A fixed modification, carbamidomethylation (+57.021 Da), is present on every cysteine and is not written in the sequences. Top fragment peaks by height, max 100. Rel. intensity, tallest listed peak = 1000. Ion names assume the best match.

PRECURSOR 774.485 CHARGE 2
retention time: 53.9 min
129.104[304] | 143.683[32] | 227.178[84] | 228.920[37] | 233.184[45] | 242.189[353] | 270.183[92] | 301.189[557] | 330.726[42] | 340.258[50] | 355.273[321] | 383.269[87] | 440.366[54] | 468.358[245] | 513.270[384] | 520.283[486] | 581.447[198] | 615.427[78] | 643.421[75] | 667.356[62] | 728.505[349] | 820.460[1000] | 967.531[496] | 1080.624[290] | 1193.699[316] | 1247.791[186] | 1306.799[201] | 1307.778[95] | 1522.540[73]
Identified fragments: 301.189 is y3 | 513.270 is y5 | 820.460 is y8 | 967.531 is y9 | 1080.624 is y10 | 1193.699 is y11 | 1306.799 is y12 | 242.189 is b2 | 355.273 is b3 | 468.358 is b4 | 581.447 is b5 | 728.505 is b6 | 1247.791 is b11 | 129.104 is y1-H2O | 440.366 is a4 | 227.178 is internal II | 520.283 is internal PPIPD
Interpretation: LKIIIFPPIPDPGK
Posterior probability: 99%
Modified residues: none | Calculated monoisotopic mass: 1546.9487 Da | Matched intensity: 88% | Order not fixed by the main ion series: L1-K2, P7-I9, P10-D11, P12-K14

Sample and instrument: Derived from Homo sapiens. Peptides were generated by digestion with trypsin. The peptide ions were fragmented by HCD.